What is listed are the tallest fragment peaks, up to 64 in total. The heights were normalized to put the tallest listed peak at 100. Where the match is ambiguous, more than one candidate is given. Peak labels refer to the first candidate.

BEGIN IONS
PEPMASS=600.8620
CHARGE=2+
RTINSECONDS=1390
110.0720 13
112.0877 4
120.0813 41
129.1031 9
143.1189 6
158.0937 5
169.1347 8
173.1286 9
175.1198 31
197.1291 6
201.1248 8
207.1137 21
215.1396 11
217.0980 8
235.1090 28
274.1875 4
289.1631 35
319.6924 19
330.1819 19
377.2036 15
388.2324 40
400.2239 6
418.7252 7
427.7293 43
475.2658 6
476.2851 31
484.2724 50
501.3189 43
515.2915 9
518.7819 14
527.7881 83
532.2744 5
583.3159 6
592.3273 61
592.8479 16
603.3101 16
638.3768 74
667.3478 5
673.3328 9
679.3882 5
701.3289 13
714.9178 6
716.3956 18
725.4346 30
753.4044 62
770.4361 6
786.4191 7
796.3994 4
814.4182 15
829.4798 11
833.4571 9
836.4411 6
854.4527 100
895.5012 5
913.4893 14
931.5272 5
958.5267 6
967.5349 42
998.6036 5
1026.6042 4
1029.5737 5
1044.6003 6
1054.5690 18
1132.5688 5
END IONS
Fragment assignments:
Imm-R-NH3	112.0877
y1-NH3	158.0937
y1	175.1198
y4	476.2851
b6	725.4346
b8-H2O	895.5012
y8	931.5272
a9	998.6036
b9	1026.6042
Best hit: RLNILDTSLR, highly likely
Theoretical neutral mass: 1199.6986 Da | Error: +9.0 ppm | Share of listed intensity explained: 10% | Bonds covered: 3 of 9 | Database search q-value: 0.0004 | Protein: Winged helix-turn-helix DNA-binding domain protein (DEACI_4034, A0A8S0X1L1) | Protein positions: 60-69 | Protein's organism: Acididesulfobacillus acetoxydans | Residues whose order the peaks leave open: R1-L2, N3-D6, T7-L9
Another precursor seems to contribute: FSLTDHLVGGR (2+), giving b2 235.1090, y3 289.1631, y4 388.2324, y5 501.3189, y6 638.3768, b6 701.3289, y7 753.4044, b7 814.4182, y8 854.4527, y9 967.5349, y10 1054.5690

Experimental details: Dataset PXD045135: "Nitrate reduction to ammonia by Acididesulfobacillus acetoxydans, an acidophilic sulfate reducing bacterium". Organism(s): Acididesulfobacillus acetoxydans. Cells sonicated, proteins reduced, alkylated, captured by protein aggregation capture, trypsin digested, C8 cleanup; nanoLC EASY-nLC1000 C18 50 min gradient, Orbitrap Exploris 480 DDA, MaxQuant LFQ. Conditions of this sample: strain: DSM 29876; material: cells; medium: anoxic basal medium with glycerol and yeast extract; time: mid-exponential phase; treatment: nitrate as electron acceptor (20 mM nitrate). Digestion of the proteins employed trypsin. Peptides were fragmented with HCD and the spectra were recorded on Orbitrap Exploris 480.